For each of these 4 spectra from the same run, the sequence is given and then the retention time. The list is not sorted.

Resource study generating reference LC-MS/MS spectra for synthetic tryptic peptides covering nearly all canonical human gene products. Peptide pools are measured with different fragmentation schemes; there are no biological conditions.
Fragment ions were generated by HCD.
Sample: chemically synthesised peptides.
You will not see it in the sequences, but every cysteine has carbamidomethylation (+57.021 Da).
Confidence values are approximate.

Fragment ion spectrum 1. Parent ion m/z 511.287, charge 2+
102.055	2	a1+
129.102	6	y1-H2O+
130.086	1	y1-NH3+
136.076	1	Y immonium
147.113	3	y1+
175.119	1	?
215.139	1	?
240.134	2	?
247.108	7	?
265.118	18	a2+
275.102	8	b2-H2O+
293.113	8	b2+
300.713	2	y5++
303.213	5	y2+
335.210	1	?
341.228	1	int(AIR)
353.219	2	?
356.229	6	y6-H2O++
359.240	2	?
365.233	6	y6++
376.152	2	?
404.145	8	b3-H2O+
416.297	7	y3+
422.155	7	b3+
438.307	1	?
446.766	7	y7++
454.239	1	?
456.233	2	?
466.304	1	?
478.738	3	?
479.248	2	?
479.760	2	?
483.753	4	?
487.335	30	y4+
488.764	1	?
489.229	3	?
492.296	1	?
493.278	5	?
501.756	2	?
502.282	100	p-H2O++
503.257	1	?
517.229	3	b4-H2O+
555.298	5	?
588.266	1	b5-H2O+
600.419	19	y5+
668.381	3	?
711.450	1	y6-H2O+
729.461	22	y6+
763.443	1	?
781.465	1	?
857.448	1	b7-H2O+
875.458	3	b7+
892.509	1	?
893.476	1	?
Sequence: EYEIAIRK, probability 99%
Eluted at 24.8 min

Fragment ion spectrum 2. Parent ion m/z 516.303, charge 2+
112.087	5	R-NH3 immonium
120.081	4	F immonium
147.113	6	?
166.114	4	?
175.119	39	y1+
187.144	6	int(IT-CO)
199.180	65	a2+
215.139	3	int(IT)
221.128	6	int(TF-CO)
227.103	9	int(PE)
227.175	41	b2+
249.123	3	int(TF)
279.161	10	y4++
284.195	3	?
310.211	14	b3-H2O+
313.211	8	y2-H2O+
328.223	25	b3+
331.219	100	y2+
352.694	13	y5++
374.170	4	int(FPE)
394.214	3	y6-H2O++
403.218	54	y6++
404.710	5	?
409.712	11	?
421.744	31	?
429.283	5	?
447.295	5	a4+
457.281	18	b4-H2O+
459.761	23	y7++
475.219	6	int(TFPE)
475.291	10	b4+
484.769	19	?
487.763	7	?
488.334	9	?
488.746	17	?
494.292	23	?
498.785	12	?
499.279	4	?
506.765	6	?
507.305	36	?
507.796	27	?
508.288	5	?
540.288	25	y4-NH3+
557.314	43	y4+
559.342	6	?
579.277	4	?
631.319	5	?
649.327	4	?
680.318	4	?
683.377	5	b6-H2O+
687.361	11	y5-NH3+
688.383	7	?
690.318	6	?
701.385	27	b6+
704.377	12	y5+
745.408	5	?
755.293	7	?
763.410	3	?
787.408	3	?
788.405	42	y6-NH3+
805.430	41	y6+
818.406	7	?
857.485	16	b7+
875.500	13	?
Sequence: LITFPERR, probability 99%
Eluted at 28.8 min

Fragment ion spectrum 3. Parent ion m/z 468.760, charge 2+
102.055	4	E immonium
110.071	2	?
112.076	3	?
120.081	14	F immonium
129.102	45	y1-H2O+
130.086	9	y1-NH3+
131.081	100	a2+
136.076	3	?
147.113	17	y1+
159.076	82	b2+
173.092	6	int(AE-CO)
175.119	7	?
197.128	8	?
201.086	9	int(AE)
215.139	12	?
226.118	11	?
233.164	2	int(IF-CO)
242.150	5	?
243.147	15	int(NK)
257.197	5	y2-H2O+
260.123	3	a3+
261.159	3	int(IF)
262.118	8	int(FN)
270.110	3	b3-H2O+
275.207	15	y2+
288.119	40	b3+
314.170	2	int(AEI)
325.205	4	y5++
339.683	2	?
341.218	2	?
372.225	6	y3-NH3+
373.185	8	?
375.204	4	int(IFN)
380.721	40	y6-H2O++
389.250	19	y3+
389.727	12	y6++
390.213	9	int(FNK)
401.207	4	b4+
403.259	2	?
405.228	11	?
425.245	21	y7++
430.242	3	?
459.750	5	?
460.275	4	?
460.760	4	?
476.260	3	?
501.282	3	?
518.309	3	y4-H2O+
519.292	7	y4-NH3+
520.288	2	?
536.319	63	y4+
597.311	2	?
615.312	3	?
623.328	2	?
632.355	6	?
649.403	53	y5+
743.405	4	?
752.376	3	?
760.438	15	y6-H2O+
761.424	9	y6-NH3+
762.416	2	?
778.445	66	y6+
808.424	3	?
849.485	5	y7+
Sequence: SAEIFNKK, probability 99%
Eluted at 28.4 min

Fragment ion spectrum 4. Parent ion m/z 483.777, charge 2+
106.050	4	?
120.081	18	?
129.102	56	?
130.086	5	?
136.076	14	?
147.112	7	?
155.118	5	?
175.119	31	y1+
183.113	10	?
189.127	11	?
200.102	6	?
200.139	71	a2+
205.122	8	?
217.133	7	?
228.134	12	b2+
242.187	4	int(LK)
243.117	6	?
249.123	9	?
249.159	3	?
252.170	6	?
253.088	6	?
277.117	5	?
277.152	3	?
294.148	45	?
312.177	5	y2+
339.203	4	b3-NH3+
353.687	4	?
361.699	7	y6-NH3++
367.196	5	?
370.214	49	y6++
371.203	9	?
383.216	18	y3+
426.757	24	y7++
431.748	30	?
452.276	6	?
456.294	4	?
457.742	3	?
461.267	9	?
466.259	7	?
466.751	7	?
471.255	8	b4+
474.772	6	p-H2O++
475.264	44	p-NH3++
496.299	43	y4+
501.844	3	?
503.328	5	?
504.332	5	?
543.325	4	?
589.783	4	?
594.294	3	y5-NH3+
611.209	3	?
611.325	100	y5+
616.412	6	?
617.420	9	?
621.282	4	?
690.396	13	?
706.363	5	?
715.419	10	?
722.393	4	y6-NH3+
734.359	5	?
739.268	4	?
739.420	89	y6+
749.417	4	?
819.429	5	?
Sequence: NLKDLAHR, probability 99%
Eluted at 46.6 min